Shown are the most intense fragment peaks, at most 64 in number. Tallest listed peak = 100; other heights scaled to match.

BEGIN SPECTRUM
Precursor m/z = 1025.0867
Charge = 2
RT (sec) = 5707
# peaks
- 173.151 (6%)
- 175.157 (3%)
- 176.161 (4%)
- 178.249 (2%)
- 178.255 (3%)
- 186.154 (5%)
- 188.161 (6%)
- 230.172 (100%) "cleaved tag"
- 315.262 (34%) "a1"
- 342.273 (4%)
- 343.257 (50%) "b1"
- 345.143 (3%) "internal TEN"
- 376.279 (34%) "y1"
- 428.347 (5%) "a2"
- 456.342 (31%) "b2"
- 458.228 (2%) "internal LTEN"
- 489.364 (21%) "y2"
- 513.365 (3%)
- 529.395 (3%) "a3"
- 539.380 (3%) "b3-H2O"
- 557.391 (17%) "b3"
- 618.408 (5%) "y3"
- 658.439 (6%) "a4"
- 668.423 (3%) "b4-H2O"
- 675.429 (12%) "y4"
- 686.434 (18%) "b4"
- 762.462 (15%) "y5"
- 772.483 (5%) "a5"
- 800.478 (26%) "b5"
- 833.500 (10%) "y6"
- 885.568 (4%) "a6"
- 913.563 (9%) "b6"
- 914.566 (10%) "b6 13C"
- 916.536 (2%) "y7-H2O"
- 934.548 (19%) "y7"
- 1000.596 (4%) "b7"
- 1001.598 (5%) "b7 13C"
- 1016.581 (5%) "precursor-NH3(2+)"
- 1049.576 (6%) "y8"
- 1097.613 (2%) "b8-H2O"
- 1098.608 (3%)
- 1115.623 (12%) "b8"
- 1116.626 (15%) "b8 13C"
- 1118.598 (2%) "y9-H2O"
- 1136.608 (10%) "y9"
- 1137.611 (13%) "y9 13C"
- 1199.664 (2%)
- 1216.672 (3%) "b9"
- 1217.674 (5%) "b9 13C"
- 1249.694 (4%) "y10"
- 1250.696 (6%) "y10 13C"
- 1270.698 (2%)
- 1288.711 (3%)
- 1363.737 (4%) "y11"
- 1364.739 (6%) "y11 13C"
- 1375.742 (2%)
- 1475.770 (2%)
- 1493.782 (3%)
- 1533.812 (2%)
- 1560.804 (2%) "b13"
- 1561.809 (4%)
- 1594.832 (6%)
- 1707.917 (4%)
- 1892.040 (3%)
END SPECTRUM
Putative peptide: (tmt)-ILTENLSDTASGELK(tmt)
Posterior probability: 99%
Modifications: a TMT 6/10/11-plex tag on the N-terminus and a TMT 6/10/11-plex tag on K15; Monoisotopic mass: 2048.1407 Da; Share of listed intensity explained: 88%; Bonds covered: 14 of 14; Protein's organism: Desulfitobacterium hafniense; Residues whose order the peaks leave open: none

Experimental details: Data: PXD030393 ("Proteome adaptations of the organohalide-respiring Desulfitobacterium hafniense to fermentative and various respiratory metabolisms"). Sample species: Desulfitobacterium hafniense DCB-2. Conditions of this sample: strain: DCB-2; material: cells; extract: OFF-Gel peptide fraction; fraction: 01. The sample was digested using trypsin. Spectra from Orbitrap Fusion Lumos, fragmentation method HCD.